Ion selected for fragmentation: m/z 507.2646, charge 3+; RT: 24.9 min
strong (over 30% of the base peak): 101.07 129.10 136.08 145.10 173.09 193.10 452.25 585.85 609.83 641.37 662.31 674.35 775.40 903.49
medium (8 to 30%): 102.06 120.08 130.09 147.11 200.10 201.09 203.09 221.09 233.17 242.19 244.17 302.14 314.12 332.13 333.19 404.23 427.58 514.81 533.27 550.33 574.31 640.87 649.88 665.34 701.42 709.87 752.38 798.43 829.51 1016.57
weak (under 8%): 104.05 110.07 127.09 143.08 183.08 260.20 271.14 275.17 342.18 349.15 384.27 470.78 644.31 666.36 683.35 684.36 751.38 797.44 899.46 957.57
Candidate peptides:
#1 TAEAMLKIEEATGR (confidence 99%)
Molecular formula: C63H110N18O23S; Error: +0.5 ppm; Species: Nitratidesulfovibrio vulgaris; Neutral mass: 1518.772 Da; Residues whose order the peaks leave open: T12-R14
What each peak is:
333.19 y3
404.23 y4
533.27 y5
662.31 y6
775.40 y7
903.49 y8
452.25 y8++
1016.57 y9
574.31 y10++
609.83 y11++
674.35 y12++
709.87 y13++
173.09 b2
302.14 b3
644.31 y6-H2O
665.34 y12-H2O++
145.10 a2
183.08 AE-H2O internal
201.09 AE internal
203.09 AM internal
242.19 LK internal
314.12 EAM-H2O internal
332.13 EAM internal
102.06 immonium E
104.05 immonium M

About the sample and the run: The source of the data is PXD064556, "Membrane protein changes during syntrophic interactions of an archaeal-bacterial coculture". The study covers Nitratidesulfovibrio vulgaris str. Hildenborough and Methanococcus maripaludis S2. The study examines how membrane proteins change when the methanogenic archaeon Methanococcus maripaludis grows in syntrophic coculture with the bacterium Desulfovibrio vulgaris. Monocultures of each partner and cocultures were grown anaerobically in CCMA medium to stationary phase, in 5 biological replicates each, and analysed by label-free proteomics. The sample: material: whole cells; medium: CCMA medium, anaerobic, 37 °C; time: stationary phase. The proteins underwent trypsin digestion. For these measurements the instrument was Orbitrap Exploris 480 and fragmentation was done by HCD.